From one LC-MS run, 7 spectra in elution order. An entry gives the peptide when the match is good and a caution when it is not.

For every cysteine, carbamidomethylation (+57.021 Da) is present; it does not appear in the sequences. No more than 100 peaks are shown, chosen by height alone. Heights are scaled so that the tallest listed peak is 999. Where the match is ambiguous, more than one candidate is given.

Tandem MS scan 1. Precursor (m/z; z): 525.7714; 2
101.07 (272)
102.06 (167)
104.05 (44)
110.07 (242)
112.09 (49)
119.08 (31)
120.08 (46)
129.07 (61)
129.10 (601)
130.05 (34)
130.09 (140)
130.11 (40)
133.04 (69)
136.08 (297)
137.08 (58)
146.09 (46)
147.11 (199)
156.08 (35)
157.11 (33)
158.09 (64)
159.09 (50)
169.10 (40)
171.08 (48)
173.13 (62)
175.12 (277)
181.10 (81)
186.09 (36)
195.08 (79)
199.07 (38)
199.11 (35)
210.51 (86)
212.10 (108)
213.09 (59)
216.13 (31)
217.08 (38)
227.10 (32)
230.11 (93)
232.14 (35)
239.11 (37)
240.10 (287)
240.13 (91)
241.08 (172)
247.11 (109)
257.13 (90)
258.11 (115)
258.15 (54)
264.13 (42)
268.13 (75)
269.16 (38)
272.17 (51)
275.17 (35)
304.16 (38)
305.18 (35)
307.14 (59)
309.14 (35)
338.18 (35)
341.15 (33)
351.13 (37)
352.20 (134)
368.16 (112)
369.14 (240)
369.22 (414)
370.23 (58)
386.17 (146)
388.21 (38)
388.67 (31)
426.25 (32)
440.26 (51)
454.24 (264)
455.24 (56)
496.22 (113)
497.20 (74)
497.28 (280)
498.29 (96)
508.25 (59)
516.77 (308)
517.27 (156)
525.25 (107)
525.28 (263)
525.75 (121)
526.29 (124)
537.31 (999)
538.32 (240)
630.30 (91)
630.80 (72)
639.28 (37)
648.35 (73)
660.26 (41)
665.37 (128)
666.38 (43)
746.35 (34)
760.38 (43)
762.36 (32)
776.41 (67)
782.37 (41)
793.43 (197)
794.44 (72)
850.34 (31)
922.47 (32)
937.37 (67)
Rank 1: QEQQPAPPR
Probability correct: 99%
What each peak is:
101.07 → a1
102.06 → immonium E
112.09 → immonium R-NH3
157.11 → y1-H2O
158.09 → y1-NH3
169.10 → int PA
175.12 → y1
230.11 → a2
240.10 → b2-H2O
241.08 → b2-NH3
257.13 → int QQ
258.11 → b2
269.16 → y5++
272.17 → y2
352.20 → y3-NH3
368.16 → b3-H2O
369.14 → b3-NH3
369.22 → y3
370.23 → y3 isotope
386.17 → b3
440.26 → y4
496.22 → b4-H2O
497.20 → b4-NH3
516.77 → prec-H2O++
517.27 → prec-H2O++ isotope
537.31 → y5
538.32 → y5 isotope
648.35 → y6-NH3
665.37 → y6
666.38 → y6 isotope
776.41 → y7-NH3
793.43 → y7
794.44 → y7 isotope
922.47 → y8

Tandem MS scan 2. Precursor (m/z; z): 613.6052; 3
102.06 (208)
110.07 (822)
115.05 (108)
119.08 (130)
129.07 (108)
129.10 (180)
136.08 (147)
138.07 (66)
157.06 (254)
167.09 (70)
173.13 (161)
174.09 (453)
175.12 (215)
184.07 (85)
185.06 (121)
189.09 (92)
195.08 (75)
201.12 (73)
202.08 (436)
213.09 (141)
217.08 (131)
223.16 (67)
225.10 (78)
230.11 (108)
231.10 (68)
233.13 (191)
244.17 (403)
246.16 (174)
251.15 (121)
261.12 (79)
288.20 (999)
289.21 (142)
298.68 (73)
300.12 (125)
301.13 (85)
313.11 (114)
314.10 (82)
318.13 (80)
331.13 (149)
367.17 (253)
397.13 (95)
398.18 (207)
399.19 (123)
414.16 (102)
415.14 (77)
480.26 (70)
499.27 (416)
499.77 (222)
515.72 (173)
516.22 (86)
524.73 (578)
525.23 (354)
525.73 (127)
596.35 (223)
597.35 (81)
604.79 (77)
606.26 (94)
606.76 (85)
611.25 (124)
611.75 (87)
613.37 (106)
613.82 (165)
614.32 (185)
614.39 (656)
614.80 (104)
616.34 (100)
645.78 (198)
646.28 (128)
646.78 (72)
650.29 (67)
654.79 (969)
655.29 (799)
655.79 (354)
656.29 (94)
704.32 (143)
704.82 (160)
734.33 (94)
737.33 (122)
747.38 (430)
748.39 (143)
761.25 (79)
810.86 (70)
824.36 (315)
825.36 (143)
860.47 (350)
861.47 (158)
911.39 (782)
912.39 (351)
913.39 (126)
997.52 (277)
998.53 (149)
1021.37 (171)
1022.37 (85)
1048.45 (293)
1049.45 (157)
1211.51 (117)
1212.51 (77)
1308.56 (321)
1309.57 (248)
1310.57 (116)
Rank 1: NSETVPYHSSSSCDLR
Probability correct: 99%
What each peak is:
102.06 → immonium E
110.07 → immonium H
136.08 → immonium Y
173.13 → int TV-CO
174.09 → a2
175.12 → y1
184.07 → b2-H2O
185.06 → b2-NH3
189.09 → int SE-CO
201.12 → int TV
202.08 → b2
213.09 → int ET-H2O
217.08 → int SE
225.10 → int HS
231.10 → int ET
233.13 → int PY-CO
261.12 → int PY
288.20 → y2
289.21 → y2 isotope
300.12 → int SET-H2O
301.13 → int YH
313.11 → b3-H2O
314.10 → b3-NH3
318.13 → int SET
331.13 → b3
398.18 → int PYH
399.19 → int PYH isotope
414.16 → b4-H2O
415.14 → b4-NH3
515.72 → y9-H2O++
516.22 → y9-H2O++ isotope
524.73 → y9++
525.23 → y9++ isotope
525.73 → y9++ 2nd isotope
606.26 → y10++
606.76 → y10++ isotope
645.78 → y11-H2O++
646.28 → y11-H2O++ isotope
646.78 → y11-H2O++ 2nd isotope
650.29 → y5
654.79 → y11++
655.29 → y11++ isotope
655.79 → y11++ 2nd isotope
656.29 → y11++ 3rd isotope
704.32 → y12++
704.82 → y12++ isotope
737.33 → y6
824.36 → y7
825.36 → y7 isotope
911.39 → y8
912.39 → y8 isotope
913.39 → y8 2nd isotope
1048.45 → y9
1049.45 → y9 isotope
1211.51 → y10
1212.51 → y10 isotope
1308.56 → y11
1309.57 → y11 isotope
1310.57 → y11 2nd isotope

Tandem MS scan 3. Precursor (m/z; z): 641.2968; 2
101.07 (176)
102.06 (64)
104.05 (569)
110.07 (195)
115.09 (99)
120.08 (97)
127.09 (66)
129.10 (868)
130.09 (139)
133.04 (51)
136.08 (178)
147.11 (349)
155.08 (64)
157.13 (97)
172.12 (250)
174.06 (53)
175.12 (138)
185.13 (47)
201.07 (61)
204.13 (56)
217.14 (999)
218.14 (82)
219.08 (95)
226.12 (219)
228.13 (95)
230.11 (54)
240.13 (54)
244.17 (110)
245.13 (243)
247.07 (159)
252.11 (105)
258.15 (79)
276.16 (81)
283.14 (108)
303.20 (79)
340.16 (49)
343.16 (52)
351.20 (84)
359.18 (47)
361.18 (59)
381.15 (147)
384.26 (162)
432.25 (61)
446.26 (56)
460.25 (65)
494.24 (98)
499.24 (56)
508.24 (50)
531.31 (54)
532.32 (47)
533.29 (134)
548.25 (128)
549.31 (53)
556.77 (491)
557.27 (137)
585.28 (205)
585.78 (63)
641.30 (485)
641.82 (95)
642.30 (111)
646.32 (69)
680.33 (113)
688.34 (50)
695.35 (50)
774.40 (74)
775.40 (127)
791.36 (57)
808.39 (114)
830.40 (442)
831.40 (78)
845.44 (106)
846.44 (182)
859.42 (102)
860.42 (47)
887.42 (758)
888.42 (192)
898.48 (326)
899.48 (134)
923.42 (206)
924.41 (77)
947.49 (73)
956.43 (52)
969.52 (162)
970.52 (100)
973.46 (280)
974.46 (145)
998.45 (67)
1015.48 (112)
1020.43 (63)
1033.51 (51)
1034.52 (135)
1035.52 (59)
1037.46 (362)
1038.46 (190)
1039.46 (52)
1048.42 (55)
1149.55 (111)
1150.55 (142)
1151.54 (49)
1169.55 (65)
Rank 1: MLNDQM(+15.99)SGLEK
Probability correct: 99%
What each peak is:
101.07 → immonium Q
102.06 → immonium E
104.05 → immonium M
129.10 → y1-H2O
130.09 → y1-NH3
147.11 → y1
217.14 → a2
218.14 → a2 isotope
245.13 → b2
258.15 → y2-H2O
276.16 → y2
343.16 → int LND
359.18 → b3
446.26 → y4
533.29 → y5
680.33 → y6
791.36 → y7-NH3
808.39 → y7
859.42 → y8-CH4SO
860.42 → y8-CH4SO isotope
923.42 → y8
973.46 → y9-CH4SO
974.46 → y9-CH4SO isotope
1020.43 → y9-NH3
1037.46 → y9
1038.46 → y9 isotope
1039.46 → y9 2nd isotope
1150.55 → y10
Probable co-eluting peptide: IGPQGPSGEVGER [z=2] - y1 175.12, y3 361.18, y4 460.25, y6 646.32, y8 830.40, y9 887.42, y10 1015.48, y12 1169.55

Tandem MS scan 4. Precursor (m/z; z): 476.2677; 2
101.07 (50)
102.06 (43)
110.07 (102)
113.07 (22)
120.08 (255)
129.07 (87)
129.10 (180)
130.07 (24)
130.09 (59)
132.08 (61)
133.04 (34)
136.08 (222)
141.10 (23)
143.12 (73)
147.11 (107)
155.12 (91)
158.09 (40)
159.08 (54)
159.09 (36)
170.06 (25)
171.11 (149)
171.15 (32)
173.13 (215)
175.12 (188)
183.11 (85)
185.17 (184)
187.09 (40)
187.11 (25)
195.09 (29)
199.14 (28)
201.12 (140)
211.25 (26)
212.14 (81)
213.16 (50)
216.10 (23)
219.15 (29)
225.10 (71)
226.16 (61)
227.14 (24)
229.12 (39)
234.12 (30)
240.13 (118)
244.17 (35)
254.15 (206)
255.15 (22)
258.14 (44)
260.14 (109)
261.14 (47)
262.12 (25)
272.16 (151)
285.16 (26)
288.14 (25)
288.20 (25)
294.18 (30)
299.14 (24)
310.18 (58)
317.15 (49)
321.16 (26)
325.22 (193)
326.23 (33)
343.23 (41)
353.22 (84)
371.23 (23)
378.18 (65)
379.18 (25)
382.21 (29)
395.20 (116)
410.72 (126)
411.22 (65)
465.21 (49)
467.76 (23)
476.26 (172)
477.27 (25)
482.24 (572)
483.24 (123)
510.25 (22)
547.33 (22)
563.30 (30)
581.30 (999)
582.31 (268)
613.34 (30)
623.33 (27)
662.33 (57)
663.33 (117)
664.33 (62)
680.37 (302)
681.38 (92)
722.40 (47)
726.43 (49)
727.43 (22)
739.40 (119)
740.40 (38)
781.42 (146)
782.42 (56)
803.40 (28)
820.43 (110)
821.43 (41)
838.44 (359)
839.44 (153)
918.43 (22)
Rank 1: LGTVVSGYR
Probability correct: 99%
What each peak is:
136.08 → immonium Y
143.12 → a2
158.09 → y1-NH3
159.08 → int GT
171.11 → b2
171.15 → int VV-CO
173.13 → int TV-CO
175.12 → y1
183.11 → int TV-H2O
187.11 → int VS
199.14 → int VV
201.12 → int TV
240.13 → int GTV-H2O
244.17 → a3
254.15 → b3-H2O
255.15 → b3-H2O isotope
258.14 → int GTV
272.16 → b3
321.16 → y2-NH3
343.23 → a4
353.22 → b4-H2O
371.23 → b4
378.18 → y3-NH3
379.18 → y3-NH3 isotope
382.21 → y7-H2O++
395.20 → y3
410.72 → y8-H2O++
411.22 → y8-H2O++ isotope
465.21 → y4-NH3
482.24 → y4
483.24 → y4 isotope
563.30 → y5-H2O
581.30 → y5
582.31 → y5 isotope
680.37 → y6
681.38 → y6 isotope
781.42 → y7
782.42 → y7 isotope
820.43 → y8-H2O
821.43 → y8-H2O isotope
838.44 → y8
839.44 → y8 isotope

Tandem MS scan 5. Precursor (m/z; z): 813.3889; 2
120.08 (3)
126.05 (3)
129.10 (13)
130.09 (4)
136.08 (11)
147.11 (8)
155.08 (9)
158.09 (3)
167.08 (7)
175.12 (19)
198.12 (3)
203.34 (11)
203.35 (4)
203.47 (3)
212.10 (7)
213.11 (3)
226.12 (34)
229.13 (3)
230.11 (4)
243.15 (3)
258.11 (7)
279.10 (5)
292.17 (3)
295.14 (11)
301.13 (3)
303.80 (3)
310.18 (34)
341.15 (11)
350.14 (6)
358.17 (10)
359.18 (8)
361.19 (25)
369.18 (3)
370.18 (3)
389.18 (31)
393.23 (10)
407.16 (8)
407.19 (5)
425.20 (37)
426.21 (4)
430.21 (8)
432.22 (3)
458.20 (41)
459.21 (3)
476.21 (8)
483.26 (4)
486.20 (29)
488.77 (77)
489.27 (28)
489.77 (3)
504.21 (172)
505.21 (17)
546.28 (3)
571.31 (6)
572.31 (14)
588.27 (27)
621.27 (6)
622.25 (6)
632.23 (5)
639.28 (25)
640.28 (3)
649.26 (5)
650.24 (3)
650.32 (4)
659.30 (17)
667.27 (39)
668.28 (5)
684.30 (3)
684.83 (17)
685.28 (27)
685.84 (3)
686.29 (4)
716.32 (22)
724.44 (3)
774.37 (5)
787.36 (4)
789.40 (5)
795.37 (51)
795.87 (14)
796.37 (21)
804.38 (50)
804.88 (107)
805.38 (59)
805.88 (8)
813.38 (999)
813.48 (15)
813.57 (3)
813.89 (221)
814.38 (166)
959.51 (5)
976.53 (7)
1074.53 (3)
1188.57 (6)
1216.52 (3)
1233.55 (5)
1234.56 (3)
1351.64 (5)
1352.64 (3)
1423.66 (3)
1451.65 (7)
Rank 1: QEYNDGLRQEFAR
Probability correct: 99%
What each peak is:
120.08 → immonium F
136.08 → immonium Y
158.09 → y1-NH3
175.12 → y1
229.13 → y2-NH3
230.11 → a2
258.11 → b2
393.23 → y3
407.16 → int EYN
476.21 → int QEFA
488.77 → y8++
489.27 → y8++ isotope
489.77 → y8++ 2nd isotope
546.28 → y9++
632.23 → b5-H2O
650.24 → b5
650.32 → y5
684.83 → y11++
789.40 → y6-NH3
804.38 → prec-H2O++
804.88 → prec-NH3++
805.38 → prec-NH3++ isotope
805.88 → prec-NH3++ 2nd isotope
959.51 → y8-NH3
976.53 → y8
1074.53 → y9-NH3
1188.57 → y10-NH3
1216.52 → b10-NH3
1233.55 → b10
1234.56 → b10 isotope
1351.64 → y11-NH3
1352.64 → y11-NH3 isotope
1423.66 → a12
1451.65 → b12

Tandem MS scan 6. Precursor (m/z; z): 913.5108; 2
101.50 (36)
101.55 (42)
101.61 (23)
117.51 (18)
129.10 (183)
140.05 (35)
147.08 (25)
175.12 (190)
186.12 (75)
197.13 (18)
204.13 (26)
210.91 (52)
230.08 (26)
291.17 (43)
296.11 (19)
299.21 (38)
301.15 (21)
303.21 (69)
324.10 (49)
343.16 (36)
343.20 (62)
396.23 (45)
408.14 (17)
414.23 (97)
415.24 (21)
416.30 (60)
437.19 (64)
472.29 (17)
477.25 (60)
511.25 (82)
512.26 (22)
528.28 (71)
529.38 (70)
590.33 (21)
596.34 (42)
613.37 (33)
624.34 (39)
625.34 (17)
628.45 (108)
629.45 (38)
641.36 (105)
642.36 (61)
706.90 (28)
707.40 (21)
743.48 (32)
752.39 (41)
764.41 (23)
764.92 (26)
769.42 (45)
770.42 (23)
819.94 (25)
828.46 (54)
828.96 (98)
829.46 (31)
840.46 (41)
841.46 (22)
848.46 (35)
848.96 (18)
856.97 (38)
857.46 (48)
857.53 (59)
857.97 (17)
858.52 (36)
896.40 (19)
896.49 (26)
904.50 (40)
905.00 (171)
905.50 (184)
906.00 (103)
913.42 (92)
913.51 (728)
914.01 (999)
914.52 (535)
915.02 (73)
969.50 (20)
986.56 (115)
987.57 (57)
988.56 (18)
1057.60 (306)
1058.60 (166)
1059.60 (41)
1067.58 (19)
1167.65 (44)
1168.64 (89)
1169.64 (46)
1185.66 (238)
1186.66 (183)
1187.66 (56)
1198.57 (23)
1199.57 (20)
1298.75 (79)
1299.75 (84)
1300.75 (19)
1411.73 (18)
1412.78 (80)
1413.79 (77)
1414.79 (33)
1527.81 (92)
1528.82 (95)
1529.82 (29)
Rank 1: KGNIDIYTYTQILKR
Probability correct: 70%
Other contenders: other (confidence 30%)
What each peak is:
175.12 → y1
186.12 → b2
303.21 → y2
343.16 → int NID
343.20 → int TQI
396.23 → b4-NH3
416.30 → y3
511.25 → b5-NH3
512.26 → b5-NH3 isotope
528.28 → b5
529.38 → y4
613.37 → a6
624.34 → b6-NH3
625.34 → b6-NH3 isotope
641.36 → b6
642.36 → b6 isotope
840.46 → y14-H2O++
904.50 → prec-H2O++
905.00 → prec-NH3++
905.50 → prec-NH3++ isotope
906.00 → prec-NH3++ 2nd isotope
913.51 → prec++
914.01 → prec++ isotope
914.52 → prec++ 2nd isotope
915.02 → prec++ 3rd isotope
1167.65 → y9-H2O
1168.64 → y9-NH3
1169.64 → y9-NH3 isotope
1185.66 → y9
1186.66 → y9 isotope
1187.66 → y9 2nd isotope
1298.75 → y10
1299.75 → y10 isotope
1300.75 → y10 2nd isotope

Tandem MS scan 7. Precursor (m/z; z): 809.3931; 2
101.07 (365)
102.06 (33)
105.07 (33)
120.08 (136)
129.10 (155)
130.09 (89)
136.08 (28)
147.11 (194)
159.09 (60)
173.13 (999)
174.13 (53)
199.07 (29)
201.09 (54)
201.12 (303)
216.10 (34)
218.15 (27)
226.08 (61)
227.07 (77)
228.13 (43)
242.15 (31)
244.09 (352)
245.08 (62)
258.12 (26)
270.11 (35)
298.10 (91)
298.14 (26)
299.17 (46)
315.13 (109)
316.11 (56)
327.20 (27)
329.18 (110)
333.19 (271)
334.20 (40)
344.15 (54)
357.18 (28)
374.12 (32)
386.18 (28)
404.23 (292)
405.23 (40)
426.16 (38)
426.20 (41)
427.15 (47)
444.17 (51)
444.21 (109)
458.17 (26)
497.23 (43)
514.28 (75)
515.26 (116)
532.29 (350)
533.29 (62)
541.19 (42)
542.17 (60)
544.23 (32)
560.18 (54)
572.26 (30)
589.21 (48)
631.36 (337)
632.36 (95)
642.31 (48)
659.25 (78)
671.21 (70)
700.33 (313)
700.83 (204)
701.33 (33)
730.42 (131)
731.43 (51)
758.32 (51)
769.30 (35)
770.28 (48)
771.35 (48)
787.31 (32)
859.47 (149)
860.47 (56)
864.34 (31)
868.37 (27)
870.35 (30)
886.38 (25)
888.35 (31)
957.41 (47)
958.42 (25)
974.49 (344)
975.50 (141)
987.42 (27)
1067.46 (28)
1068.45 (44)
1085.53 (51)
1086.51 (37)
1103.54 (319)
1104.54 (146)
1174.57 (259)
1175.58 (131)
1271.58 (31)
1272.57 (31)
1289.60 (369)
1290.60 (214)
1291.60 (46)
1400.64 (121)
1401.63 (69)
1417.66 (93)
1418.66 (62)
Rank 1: SIQDAEDEVVQAWK
Probability correct: 99%
What each peak is:
101.07 → immonium Q
102.06 → immonium E
129.10 → y1-H2O
130.09 → y1-NH3
147.11 → y1
159.09 → immonium W
173.13 → a2
174.13 → a2 isotope
201.09 → int AE
201.12 → b2
216.10 → int QD-CO
227.07 → int ED-H2O
228.13 → int VQ
242.15 → int IQ
244.09 → int QD
245.08 → int ED
258.12 → int AW
298.10 → int DAE-H2O
299.17 → int VQA
315.13 → int QDA
316.11 → int DAE
327.20 → int VVQ
329.18 → b3
333.19 → y2
334.20 → y2 isotope
344.15 → int DEV
357.18 → int IQD
374.12 → int EDE
386.18 → int QAW
404.23 → y3
405.23 → y3 isotope
426.20 → b4-H2O
444.17 → int QDAE
444.21 → b4
497.23 → b5-H2O
514.28 → y4-H2O
515.26 → y4-NH3
532.29 → y4
533.29 → y4 isotope
631.36 → y5
632.36 → y5 isotope
700.33 → y12-H2O++
700.83 → y12-H2O++ isotope
701.33 → y12-H2O++ 2nd isotope
730.42 → y6
731.43 → y6 isotope
859.47 → y7
860.47 → y7 isotope
870.35 → b8-H2O
888.35 → b8
974.49 → y8
975.50 → y8 isotope
987.42 → b9
1085.53 → y9-H2O
1103.54 → y9
1104.54 → y9 isotope
1174.57 → y10
1175.58 → y10 isotope
1272.57 → y11-NH3
1289.60 → y11
1290.60 → y11 isotope
1291.60 → y11 2nd isotope
1400.64 → y12-NH3
1401.63 → y12-NH3 isotope
1417.66 → y12
1418.66 → y12 isotope

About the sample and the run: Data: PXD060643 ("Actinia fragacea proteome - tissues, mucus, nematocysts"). organism=Actinia fragacea. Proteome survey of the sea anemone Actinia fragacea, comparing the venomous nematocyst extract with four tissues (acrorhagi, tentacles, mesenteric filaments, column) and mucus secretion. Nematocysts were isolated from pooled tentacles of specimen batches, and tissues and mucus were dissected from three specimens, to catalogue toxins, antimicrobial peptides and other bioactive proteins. Sample details: extract: SDT buffer protein extract, trypsin digest. The sample was digested using trypsin. Fragmentation by HCD; spectra measured on Q Exactive HF.